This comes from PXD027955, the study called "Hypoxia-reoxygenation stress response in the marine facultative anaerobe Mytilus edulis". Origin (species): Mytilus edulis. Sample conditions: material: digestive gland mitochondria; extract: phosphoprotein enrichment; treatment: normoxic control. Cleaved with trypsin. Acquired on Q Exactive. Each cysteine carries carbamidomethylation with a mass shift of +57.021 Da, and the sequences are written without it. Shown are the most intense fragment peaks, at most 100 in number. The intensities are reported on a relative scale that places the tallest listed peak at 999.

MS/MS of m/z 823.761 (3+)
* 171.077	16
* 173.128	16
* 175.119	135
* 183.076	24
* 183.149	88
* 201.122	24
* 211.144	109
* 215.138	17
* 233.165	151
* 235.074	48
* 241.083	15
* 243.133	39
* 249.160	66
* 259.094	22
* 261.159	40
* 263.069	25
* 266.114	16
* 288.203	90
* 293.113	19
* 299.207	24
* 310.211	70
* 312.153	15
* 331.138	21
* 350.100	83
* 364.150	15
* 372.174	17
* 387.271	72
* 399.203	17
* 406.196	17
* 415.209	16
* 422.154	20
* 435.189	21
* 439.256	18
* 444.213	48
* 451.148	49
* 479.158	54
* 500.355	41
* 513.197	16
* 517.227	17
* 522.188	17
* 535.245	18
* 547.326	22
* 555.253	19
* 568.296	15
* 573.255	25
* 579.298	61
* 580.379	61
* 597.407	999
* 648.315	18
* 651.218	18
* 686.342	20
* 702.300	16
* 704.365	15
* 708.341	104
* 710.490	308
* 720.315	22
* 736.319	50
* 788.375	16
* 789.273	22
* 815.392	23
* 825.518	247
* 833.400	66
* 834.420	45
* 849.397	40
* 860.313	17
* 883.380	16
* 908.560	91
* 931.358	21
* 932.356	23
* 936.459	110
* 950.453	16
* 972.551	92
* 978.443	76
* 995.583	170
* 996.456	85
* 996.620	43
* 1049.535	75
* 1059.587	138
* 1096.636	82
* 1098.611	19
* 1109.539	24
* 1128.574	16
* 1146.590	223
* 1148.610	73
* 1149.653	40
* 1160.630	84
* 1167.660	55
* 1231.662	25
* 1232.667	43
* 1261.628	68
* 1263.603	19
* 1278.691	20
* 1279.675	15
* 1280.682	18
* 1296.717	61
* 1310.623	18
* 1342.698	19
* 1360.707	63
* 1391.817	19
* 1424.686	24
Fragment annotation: 175.119 = y1, 288.203 = y2, 387.271 = y3, 500.355 = y4, 597.407 = y5, 299.207 = y5²⁺, 710.490 = y6, 825.518 = y7, 972.551 = y8, 1059.587 = y9, 1160.630 = y10, 1231.662 = y11, 1360.707 = y12, 261.159 = b2, 704.365 = b7, 833.400 = b8, 996.456 = b9, 1109.539 = b10, 580.379 = y5-NH3, 908.560 = y8-CH4SO, 995.583 = y9-CH4SO, 1096.636 = y10-CH4SO, 1296.717 = y12-CH4SO, 1342.698 = y12-H2O, 686.342 = b7-H2O, 815.392 = b8-H2O, 978.443 = b9-H2O, 233.165 = a2, 173.128 = int. SL-CO, 183.149 = int. IP-CO, 201.122 = int. SL, 211.144 = int. IP, 215.138 = int. LE-CO, 235.074 = int. SM(ox), 241.083 = int. EE-H2O, 243.133 = int. LE, 259.094 = int. EE, 263.069 = int. M(ox)D, 293.113 = int. EY, 310.211 = int. PLV, 350.100 = int. SM(ox)D, 372.174 = int. LEE, 406.196 = int. EYI, 422.154 = int. EEY, 439.256 = int. DIPL, 451.148 = int. TSM(ox)D
Sequence: LFGGSLEEYIEATSM(ox)DIPLVIR
Assignment confidence: secure
Other possibilities: none close
Mods: oxidation on M15
Chemical formula: C111H177N25O36S
Theoretical neutral mass: 2468.2509 Da
Share of listed intensity explained: 68%
Cleavages seen: 16 of 21
Protein match: SRGAP (MEDL_34433, A0A8S3SLG4)
Position in protein: 88-109
Organism: Mytilus edulis
Precursor neutral mass: 2468.261 Da
Order not shown by the fragments: L1-F2, G3-E7